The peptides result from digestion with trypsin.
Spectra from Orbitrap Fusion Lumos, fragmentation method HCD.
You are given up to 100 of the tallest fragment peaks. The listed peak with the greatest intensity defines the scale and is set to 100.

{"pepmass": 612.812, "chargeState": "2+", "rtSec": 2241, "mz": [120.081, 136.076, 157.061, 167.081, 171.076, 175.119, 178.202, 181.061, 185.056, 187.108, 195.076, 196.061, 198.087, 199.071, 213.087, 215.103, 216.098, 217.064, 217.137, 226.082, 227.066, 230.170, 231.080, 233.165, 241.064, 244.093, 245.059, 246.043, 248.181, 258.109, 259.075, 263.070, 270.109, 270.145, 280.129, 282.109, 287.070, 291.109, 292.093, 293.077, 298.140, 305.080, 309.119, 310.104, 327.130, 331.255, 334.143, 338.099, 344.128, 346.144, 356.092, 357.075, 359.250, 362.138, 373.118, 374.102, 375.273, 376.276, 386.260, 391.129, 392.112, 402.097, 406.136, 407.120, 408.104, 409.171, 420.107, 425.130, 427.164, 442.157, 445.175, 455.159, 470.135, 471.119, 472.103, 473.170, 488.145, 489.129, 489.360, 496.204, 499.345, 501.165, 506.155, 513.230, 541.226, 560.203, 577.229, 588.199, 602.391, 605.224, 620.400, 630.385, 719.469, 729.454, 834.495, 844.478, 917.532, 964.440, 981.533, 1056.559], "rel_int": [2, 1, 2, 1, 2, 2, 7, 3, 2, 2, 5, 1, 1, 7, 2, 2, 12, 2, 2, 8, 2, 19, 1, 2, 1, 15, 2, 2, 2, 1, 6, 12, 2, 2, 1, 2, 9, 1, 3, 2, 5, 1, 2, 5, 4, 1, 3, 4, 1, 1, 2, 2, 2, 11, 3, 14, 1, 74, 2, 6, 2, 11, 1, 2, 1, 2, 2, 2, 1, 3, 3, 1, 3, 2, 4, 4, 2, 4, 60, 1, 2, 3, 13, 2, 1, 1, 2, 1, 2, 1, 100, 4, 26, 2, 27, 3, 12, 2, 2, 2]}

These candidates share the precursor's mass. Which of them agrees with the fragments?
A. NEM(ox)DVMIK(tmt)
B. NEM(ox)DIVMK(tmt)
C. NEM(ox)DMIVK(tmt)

Choice A (NEM(ox)DVMIK(tmt)).

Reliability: 99%
Assignments:
* 376.276 = y1
* 489.360 = y2
* 620.400 = y3
* 719.469 = y4
* 834.495 = y5
* 981.533 = y6
* 244.093 = b2
* 391.129 = b3
* 506.155 = b4
* 605.224 = b5
* 359.250 = y1-NH3
* 602.391 = y3-H2O
* 917.532 = y6-CH4SO
* 226.082 = b2-H2O
* 227.066 = b2-NH3
* 327.130 = b3-CH4SO
* 373.118 = b3-H2O
* 374.102 = b3-NH3
* 442.157 = b4-CH4SO
* 488.145 = b4-H2O
* 489.129 = b4-NH3
* 541.226 = b5-CH4SO
* 588.199 = b5-NH3
* 216.098 = a2
* 577.229 = a5
* 187.108 = internal-DV-CO
* 215.103 = internal-DV
* 263.070 = internal-M(ox)D
* 346.144 = internal-DVM
* 362.138 = internal-M(ox)DV
* 392.112 = internal-EM(ox)D
* 230.170 = cleaved tag